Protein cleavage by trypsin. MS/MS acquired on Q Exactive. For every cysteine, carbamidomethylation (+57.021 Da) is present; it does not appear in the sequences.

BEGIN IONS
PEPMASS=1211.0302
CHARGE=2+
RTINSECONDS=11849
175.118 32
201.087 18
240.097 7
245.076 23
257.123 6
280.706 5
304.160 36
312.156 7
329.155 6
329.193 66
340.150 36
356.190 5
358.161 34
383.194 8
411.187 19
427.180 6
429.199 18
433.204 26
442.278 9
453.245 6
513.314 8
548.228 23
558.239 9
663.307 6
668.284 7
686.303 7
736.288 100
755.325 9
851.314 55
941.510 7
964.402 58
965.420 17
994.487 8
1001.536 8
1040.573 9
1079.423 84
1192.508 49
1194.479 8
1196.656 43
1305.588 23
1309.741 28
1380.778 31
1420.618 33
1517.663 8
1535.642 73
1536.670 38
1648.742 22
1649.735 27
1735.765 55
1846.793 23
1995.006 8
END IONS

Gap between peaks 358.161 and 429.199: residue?
The difference is 71.038, which corresponds to alanine (A), residue mass 71.037.

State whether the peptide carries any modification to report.
No, none.

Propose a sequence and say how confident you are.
{"EDLAEQSIDDLLDIDGMDEER": "99%"}

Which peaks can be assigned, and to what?
| m/z | ion |
|---|---|
| 175.118 | y1 |
| 201.087 | int(AE) |
| 245.076 | b2 |
| 304.160 | y2 |
| 340.150 | b3-H2O |
| 358.161 | b3 |
| 411.187 | b4-H2O |
| 429.199 | b4 |
| 433.204 | y3 |
| 548.228 | y4 |
| 558.239 | b5 |
| 668.284 | b6-H2O |
| 686.303 | b6 |
| 736.288 | y6 |
| 755.325 | b7-H2O |
| 851.314 | y7 |
| 964.402 | y8 |
| 1079.423 | y9 |
| 1192.508 | y10 |
| 1305.588 | y11 |
| 1420.618 | y12 |
| 1535.642 | y13 |
| 1648.742 | y14 |
| 1649.735 | y14 isotope |
| 1735.765 | y15 |
| 1846.793 | y16-NH3 |

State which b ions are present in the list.
b2, b3, b4, b5 and b6.

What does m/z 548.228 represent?
The identity of the m/z 548.228 peak is y4: the last 4 residues (DEER), charge 1+.